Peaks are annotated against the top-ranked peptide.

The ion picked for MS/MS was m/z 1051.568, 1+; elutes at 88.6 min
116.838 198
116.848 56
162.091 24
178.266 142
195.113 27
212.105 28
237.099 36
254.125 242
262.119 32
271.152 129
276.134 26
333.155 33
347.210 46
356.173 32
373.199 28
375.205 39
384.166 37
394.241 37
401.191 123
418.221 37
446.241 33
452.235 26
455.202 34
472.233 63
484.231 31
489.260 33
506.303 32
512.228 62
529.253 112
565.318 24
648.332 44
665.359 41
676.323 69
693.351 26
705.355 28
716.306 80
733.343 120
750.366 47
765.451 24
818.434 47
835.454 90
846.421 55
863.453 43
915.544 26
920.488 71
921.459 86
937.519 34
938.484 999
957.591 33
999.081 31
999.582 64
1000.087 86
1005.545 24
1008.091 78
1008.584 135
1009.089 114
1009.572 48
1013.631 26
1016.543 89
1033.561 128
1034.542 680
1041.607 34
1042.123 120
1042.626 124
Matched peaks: 506.303 y5, 937.519 y9, 271.152 b2, 418.221 b3, 489.260 b4, 693.351 b6, 750.366 b7, 863.453 b8, 920.488 b9, 529.253 b5-NH3, 676.323 b6-NH3, 733.343 b7-NH3, 846.421 b8-NH3, 1033.561 p-H2O, 1034.542 p-NH3, 262.119 internal GFG, 276.134 internal FAG, 333.155 internal AGFG, 375.205 internal GFGI
Likeliest peptide: NRFAGFGIGL (very high)
PTMs: none | Monoisotopic mass: 1050.5611 Da | Cleavages seen: 9 of 9 | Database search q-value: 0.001 | Protein match: Mitochondrial outer membrane protein SLC25A46 (SLC25A46, Q96AG3) | Neutral mass: 1050.561 Da | Residues the ladder does not order: none

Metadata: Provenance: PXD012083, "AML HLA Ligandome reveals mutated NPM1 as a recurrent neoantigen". The sample material stems from Homo sapiens. Experimental condition: clinical group: acute myeloid leukemia; extract: HLA-bound peptides (immunoprecipitation). Measurement was carried out with no protease digestion. Fragmentation | HCD.